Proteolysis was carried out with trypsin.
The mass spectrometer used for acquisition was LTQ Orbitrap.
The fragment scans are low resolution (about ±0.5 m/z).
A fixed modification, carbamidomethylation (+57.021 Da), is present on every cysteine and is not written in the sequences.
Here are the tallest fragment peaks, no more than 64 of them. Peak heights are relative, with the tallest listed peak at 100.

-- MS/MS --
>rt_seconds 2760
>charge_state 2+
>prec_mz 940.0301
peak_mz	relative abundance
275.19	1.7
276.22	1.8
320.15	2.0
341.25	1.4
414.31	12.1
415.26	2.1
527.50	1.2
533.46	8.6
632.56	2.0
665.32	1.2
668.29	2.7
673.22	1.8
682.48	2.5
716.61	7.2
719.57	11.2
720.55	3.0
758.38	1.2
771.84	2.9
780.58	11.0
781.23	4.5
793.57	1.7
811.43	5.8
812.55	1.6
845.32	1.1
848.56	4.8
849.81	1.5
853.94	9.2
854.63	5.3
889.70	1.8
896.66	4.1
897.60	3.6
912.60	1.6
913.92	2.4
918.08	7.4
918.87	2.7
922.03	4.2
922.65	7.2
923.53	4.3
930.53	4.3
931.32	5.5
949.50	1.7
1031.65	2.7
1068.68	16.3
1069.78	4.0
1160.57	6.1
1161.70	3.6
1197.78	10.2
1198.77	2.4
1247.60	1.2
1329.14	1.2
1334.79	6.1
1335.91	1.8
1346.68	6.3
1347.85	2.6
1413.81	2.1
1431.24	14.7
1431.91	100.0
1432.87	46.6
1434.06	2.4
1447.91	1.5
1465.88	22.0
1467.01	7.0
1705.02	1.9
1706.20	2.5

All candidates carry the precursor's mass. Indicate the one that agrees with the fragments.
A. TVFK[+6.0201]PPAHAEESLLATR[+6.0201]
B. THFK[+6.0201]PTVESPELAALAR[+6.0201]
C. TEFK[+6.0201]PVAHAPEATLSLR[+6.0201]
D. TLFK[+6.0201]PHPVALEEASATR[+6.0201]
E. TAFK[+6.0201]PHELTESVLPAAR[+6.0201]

Select E (TAFK[+6.0201]PHELTESVLPAAR[+6.0201]).

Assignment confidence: 99%
Explained peaks:
- a13, 1431.91
- y7, 719.57
- y14²⁺, 780.58
- y15²⁺, 853.94
- y5, 533.46
- b12, 1346.68
- b10, 1160.57
- y8, 848.56
- b8, 930.53
- b10 13C, 1161.70
- y7 13C, 720.55
- b9, 1031.65
- b12 13C, 1347.85
- y6, 632.56
- b3, 320.15
- b11, 1247.60